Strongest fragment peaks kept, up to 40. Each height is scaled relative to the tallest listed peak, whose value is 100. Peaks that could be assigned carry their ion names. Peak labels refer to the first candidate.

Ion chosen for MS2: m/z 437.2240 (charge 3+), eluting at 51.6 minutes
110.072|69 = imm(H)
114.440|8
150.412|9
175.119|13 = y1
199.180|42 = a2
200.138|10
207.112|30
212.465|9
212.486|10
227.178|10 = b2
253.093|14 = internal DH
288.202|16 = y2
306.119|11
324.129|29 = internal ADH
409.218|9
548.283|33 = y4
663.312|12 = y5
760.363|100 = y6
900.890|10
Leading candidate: LLADHPDMEIR [99%]
Modified residues: none; Formula: C56H92N16O18S; Theoretical neutral mass: 1308.6496 Da; Precursor mass error: +0.4 ppm; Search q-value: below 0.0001; Neutral mass: 1308.650 Da; Order taken from the database: A3-H5, M8-E9

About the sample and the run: Taxonomy: Microbacterium sp. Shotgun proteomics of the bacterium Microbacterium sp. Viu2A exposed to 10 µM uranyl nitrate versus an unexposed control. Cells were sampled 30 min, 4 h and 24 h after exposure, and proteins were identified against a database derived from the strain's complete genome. Experimental condition: strain: Viu2A. Peptides were generated by digestion with trypsin. Instrument: Q Exactive HF.